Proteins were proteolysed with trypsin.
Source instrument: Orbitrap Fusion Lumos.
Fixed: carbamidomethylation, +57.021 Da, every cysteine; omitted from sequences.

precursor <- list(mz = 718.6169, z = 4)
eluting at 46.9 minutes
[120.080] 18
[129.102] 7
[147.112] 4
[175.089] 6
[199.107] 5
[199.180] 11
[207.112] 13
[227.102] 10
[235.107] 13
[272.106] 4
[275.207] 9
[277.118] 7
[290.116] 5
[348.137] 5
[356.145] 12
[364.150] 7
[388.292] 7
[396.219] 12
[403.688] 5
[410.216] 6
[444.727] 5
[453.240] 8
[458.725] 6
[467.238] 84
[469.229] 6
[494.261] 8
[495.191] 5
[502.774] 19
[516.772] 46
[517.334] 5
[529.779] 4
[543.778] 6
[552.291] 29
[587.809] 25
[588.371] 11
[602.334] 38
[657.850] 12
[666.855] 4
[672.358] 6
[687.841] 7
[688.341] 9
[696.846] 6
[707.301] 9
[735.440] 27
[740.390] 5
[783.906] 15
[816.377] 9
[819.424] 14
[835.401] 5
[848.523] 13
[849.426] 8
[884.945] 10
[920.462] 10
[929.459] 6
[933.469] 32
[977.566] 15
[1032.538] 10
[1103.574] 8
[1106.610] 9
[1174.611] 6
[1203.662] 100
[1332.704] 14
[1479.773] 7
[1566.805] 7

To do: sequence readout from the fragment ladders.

The neutral mass is 2870.438 Da for the 4+ precursor at m/z 718.6169.

The y series goes from the C-terminus, and its starting value is water plus a proton (19.018):
y1 147.112: +128.094 = K
y2 275.207: +128.095 = K
y3 388.292: +113.085 = L/I
y4 517.334: +129.042 = E
y5 588.371: +71.037 = A
y6 735.440: +147.069 = F
y7 848.523: +113.083 = L/I
y8 977.566: +129.043 = E
y9 1106.610: +129.044 = E
y10 1203.662: +97.052 = P
y11 1332.704: +129.042 = E
y12 1479.773: +147.069 = F
y13 1566.805: +87.032 = S
Between the last y ion and the whole peptide (MH+): 1304.64 = an open gap

Beginning at a proton (1.007), read the b ions from the N-terminus:
b ion 672.358: +671.351 = an open gap
b ion 819.424: +147.066 = F
b ion 933.469: +114.045 = N
b ion 1032.538: +99.069 = V
b ion 1103.574: +71.036 = A
b ion 1174.611: +71.037 = A

Between the cleavages of b 1174.611 and y 1566.805, by the precursor mass: 131.04 = M

From these steps alone: [671.351]FNVAAMSFEPEELFAELKK. I and L are not distinguished.

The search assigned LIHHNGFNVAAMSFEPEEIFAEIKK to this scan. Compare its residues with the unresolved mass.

Gap 671.351 -> LIHHNG (671.350)
The whole peptide comes to 2870.443 Da, against 2870.438 measured.

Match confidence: 0.99
Marked peaks: 147.112: y1, 275.207: y2, 388.292: y3, 517.334: y4, 588.371: y5, 735.440: y6, 848.523: y7, 977.566: y8, 1106.610: y9, 1203.662: y10, 602.334: y10++, 1332.704: y11, 666.855: y11++, 1479.773: y12, 740.390: y12++, 1566.805: y13, 783.906: y13++, 849.426: y14++, 884.945: y15++, 920.462: y16++, 672.358: b6, 819.424: b7, 410.216: b7++, 933.469: b8, 467.238: b8++, 1032.538: b9, 516.772: b9++, 1103.574: b10, 552.291: b10++, 1174.611: b11, 587.809: b11++, 696.846: b13++, 129.102: y1-H2O, 657.850: y11-H2O++, 458.725: b8-NH3++, 543.778: b10-NH3++, 687.841: b13-H2O++, 199.180: a2, 199.107: int(EP-CO), 207.112: int(SF-CO), 227.102: int(EP), 235.107: int(SF), 272.106: int(AMS-H2O), 277.118: int(FE), 290.116: int(AMS), 356.145: int(EPE), 364.150: int(SFE), 469.229: int(PEEI), 495.191: int(MSFE), 120.080: immonium F, 688.341: b13-H2O++ iso1